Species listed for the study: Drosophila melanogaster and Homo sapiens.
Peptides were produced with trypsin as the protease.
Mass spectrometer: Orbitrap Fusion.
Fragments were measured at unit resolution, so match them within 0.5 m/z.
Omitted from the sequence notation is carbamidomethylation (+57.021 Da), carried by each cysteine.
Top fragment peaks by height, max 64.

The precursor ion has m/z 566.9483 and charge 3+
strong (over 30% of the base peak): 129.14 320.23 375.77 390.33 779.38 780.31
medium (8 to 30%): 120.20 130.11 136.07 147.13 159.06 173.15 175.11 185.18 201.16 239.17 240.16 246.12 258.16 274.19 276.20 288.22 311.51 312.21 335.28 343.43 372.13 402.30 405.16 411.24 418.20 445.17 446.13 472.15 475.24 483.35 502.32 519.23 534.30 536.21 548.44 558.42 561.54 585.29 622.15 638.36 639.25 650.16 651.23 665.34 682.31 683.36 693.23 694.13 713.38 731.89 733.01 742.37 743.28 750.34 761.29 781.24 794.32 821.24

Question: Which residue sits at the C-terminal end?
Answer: That is lysine (K).

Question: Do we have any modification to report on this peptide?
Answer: Yes. The peptide carries the following: oxidation on M5.

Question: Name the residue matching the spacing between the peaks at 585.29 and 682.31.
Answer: Peak-to-peak difference 97.02; matches proline (P), residue mass 97.05.

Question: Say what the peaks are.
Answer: 147.13 (y1 +K) | 335.28 (y3 +ST) | 472.15 (y4 +H) | 585.29 (y5 +L) | 682.31 (y6 +P) | 779.38 (y7 +P) | 390.33 (y7^2+) | 713.38 (y13^2+) | 622.15 (b5) | 375.77 (b6^2+ +Q) | 821.24 (b7 +A) | 411.24 (b7^2+) | 129.14 (y1-H2O) | 665.34 (y6-NH3) | 246.12 (a2) | 475.24 (b4 or y9^2+) | 683.36 (y6 M+1) | 780.31 (y7 M+1)

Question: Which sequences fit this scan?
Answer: CISNM[Oxidation]QAVPPLHSTK, confident

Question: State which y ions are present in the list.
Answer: y1, y3, y4, y5, y6, y7 and y13.